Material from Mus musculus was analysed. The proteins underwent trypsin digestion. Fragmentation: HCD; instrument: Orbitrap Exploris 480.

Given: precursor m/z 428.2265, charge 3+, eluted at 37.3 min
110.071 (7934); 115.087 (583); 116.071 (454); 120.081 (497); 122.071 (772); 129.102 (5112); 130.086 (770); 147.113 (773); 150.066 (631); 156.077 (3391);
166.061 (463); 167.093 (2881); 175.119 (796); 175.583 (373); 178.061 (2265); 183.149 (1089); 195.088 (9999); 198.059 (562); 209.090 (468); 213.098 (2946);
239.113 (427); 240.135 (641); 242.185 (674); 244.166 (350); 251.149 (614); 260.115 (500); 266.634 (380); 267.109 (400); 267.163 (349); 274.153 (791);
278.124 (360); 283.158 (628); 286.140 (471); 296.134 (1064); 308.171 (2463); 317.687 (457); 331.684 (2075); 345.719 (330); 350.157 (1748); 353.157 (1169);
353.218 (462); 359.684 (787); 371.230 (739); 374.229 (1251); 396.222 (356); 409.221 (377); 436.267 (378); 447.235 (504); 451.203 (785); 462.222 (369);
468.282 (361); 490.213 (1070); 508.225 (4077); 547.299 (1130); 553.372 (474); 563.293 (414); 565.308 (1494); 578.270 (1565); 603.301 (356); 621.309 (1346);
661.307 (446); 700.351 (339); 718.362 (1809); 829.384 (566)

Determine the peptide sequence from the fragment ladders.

Precursor record: m/z 428.2265 | charge 3+ | neutral mass 1281.658 Da.

From the C-terminus, the y series, with water plus one proton (19.018) as its origin:
y1 156.077: +137.059 = H
y2 213.098: +57.021 = G
y3 350.157: +137.059 = H
y4 451.203: +101.046 = T
y5 508.225: +57.022 = G
y6 621.309: +113.084 = L/I
y7 718.362: +97.053 = P
The gap from the last y ion to the whole peptide (MH+) is 564.30, which corresponds to unidentified residues

Starting from a proton (1.007), the b series reads from the N-terminus:
b2 195.088: +194.081 = tentatively G + H, order unknown
b3 308.171: +113.083 = L/I
b4 436.267: +128.096 = K
b5 565.308: +129.041 = E

That gives [194.081]LKEPLGTHGH; these steps do not settle the rest. L = Leu or Ile.

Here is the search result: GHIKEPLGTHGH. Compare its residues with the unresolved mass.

GH accounts for the 194.081 gap (calc. 194.080).
Its calculated mass is 1281.658 Da, and the precursor gives 1281.658.

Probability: 0.99
Peaks accounted for:
156.077 → y1
213.098 → y2
350.157 → y3
175.583 → y3²⁺
451.203 → y4
508.225 → y5
621.309 → y6
718.362 → y7
359.684 → y7²⁺
409.221 → y11³⁺
195.088 → b2
308.171 → b3
436.267 → b4
565.308 → b5
283.158 → b5²⁺
331.684 → b6²⁺
490.213 → y5-H2O
603.301 → y6-H2O
700.351 → y7-H2O
547.299 → b5-H2O
274.153 → b5-H2O²⁺
167.093 → a2
239.113 → internal-TH
242.185 → internal-IK
251.149 → internal-HI
278.124 → internal-GTH-H2O
296.134 → internal-GTH
353.157 → internal-GTHG
353.218 → internal-IKE-H2O
371.230 → internal-IKE
468.282 → internal-IKEP
563.293 → internal-PLGTHG
110.071 → imm. H